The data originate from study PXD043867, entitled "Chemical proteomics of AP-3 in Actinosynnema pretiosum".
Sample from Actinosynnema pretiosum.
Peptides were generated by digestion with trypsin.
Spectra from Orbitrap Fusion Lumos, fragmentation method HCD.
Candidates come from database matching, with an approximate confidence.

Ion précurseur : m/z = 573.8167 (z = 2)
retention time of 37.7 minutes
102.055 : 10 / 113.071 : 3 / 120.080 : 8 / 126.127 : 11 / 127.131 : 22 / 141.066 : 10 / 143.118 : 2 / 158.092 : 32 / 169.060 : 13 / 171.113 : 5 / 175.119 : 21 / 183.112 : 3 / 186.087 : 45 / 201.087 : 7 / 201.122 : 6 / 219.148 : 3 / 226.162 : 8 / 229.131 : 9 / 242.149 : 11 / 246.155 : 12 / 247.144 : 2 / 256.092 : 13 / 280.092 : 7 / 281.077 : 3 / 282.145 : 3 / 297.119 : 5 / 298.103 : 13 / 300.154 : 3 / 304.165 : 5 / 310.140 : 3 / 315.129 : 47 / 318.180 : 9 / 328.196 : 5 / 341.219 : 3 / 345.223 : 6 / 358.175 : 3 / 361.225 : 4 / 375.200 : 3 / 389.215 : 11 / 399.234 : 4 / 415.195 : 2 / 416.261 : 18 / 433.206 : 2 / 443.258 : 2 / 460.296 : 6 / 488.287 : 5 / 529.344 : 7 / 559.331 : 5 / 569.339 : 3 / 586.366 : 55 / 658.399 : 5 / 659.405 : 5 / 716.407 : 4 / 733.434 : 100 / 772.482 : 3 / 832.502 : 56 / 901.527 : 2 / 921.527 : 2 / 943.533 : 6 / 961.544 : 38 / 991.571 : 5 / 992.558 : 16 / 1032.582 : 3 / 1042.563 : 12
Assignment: NAEVFGIAVAR
Conf.: almost certain
Other candidates: none in contention
Chemical formula: C51H83N15O15; Calculated mass: 1145.6193 Da; Mass error: -0.4 ppm; Explained intensity: 78%; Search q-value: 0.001; Protein's organism: Actinosynnema pretiosum; Order not fixed by the main ion series: none
Fragment assignments:
immonium E: 102.055
immonium F: 120.080
int. GI-CO: 143.118
a2: 158.092
b2-NH3: 169.060
int. GI: 171.113
y1: 175.119
b2: 186.087
int. AE: 201.087
int. VF-CO: 219.148
y2-NH3: 229.131
int. GIA: 242.149
y2: 246.155
int. VF: 247.144
int. AEV-H2O: 282.145
b3-H2O: 297.119
b3-NH3: 298.103
int. AEV: 300.154
int. VFG: 304.165
b3: 315.129
int. FGI: 318.180
y3-NH3: 328.196
int. GIAV: 341.219
y3: 345.223
int. FGIA: 389.215
y4-NH3: 399.234
y4: 416.261
int. EVFG: 433.206
y5: 529.344
y6-NH3: 569.339
y6: 586.366
y7-NH3: 716.407
y7: 733.434
y8: 832.502
y9-H2O: 943.533
y9: 961.544
y10: 1032.582